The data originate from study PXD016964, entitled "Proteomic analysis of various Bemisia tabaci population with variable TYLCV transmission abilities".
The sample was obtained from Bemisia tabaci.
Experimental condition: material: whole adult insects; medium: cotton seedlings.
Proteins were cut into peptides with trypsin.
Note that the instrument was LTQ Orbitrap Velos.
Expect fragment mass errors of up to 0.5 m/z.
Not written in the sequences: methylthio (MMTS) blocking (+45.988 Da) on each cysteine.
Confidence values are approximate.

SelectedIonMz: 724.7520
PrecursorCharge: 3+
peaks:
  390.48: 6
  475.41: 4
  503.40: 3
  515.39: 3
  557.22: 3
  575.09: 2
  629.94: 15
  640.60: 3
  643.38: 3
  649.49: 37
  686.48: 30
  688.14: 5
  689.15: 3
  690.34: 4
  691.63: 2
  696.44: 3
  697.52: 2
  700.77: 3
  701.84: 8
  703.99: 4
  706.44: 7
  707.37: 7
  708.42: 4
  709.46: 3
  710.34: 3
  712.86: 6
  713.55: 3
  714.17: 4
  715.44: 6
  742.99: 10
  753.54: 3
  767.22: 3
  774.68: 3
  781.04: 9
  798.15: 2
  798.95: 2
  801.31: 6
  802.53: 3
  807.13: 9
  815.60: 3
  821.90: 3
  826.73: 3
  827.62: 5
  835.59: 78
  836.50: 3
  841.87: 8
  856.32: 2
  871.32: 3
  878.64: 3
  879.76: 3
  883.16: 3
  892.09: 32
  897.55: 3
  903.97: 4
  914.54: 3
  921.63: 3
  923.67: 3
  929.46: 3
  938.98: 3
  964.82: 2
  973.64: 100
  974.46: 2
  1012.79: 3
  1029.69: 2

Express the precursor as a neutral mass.
Mass (neutral) 2171.234 Da, computed as (m/z − 1.00728) × 3.

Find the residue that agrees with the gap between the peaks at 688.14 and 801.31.
The peaks are 113.17 apart, matching leucine or isoleucine (L/I) with residue mass 113.08.

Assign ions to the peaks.
686.48 is y12²⁺; 742.99 is y13²⁺ +L; 807.13 is y14²⁺ +Q; 892.09 is y16²⁺ +LG; 973.64 is y17²⁺ +Y; 649.49 is y17³⁺; 688.14 is b6; 801.31 is b7 +L; 629.94 is y11²⁺ or y5; 835.59 is y15²⁺ or b15²⁺; 689.15 is b6 13C

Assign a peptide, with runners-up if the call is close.
LIYLGQLLNDANTLKDVLR
How sure: 99%

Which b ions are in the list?
b6 and b7.